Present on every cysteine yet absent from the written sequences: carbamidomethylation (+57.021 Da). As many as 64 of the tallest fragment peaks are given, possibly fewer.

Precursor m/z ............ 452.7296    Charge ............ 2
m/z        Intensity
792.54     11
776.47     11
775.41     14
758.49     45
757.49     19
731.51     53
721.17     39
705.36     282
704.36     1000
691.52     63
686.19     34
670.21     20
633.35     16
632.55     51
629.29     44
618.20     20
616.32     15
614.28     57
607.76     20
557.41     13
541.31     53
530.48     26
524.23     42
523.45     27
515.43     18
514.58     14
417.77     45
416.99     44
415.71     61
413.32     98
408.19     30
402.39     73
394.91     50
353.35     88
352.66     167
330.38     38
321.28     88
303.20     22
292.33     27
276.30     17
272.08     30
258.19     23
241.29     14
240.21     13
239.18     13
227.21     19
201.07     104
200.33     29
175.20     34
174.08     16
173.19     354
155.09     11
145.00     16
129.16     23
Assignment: TVYQHQ[Deamidated]K 0.99
PTMs: deamidation on Q6; Formula: C40H61N11O13; Monoisotopic mass: 903.4450 Da; Share of listed intensity explained: 65%; Backbone bonds with an ion: 6 of 6; Source protein: Alpha-S2-casein (CSN1S2, P02663); Position in protein: 197-203; Measured neutral mass: 903.445 Da; Residues whose order the peaks leave open: none
Ions assigned: 413.32 -> y3+, 541.31 -> y4+, 704.36 -> y5+, 352.66 -> y5++, 402.39 -> y6++, 201.07 -> b2+, 629.29 -> b5+, 758.49 -> b6+, 129.16 -> y1-H2O+, 258.19 -> y2-H2O+, 524.23 -> y4-NH3+, 173.19 -> a2+, 705.36 -> y5+ iso1

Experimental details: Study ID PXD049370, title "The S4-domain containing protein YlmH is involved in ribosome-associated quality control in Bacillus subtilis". The origin of the sample is Bacillus subtilis subsp. subtilis str. 168. Recorded for this sample: strain: 168; material: cells; medium: LB; extract: anti-FLAG affinity pull-down, in-gel tryptic digest. Protease used: trypsin. MS instrument: Q Exactive Plus. Fragments were measured at unit resolution, so match them within 0.5 m/z.